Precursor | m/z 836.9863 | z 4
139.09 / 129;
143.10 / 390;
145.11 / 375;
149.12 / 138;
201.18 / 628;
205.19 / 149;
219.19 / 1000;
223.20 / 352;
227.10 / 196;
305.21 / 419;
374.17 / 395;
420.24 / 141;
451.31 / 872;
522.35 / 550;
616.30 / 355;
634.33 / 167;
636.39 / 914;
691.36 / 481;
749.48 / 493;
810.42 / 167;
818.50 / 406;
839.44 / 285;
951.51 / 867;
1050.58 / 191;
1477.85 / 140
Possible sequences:
* (itraq8)-DVDGFLVGGASLK(itraq8)PEFIEIINAK(itraq8), 0.90
Mods: an iTRAQ 8-plex tag on the N-terminus, an iTRAQ 8-plex tag on K13 and an iTRAQ 8-plex tag on K23
Mass error: +0.0 ppm
Cleavages seen: 10 of 22
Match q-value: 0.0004
Protein match: Triosephosphate isomerase (A0A3Q1F0Y5)
Location: 224-246
Species: Acanthochromis polyacanthus
Identified fragments:
  227.10 int(PE)
  305.21 whole tag
  374.17 int(PEF)
  420.24 b1
  451.31 y1
  522.35 y2
  616.30 int(PEFIE)
  634.33 b3
  636.39 y3
  691.36 b4
  749.48 y4
  951.51 b6
  1050.58 b7
  1477.85 y10

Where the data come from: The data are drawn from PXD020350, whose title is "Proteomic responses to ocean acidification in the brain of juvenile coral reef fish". Species sampled: Acanthochromis polyacanthus. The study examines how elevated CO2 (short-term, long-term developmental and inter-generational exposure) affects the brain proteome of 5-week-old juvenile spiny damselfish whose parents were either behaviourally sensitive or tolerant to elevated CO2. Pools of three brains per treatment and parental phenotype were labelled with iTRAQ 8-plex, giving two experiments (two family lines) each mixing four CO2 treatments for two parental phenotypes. The sample: material: whole brain; time: juvenile, 5 weeks old; extract: protein, tryptic peptides, SCX fractionated; mixed channels: control and elevated CO2 (short-term, long-term, inter-generational) for sensitive and tolerant parental phenotypes. The proteins had been digested by trypsin. Acquired on Q Exactive HF.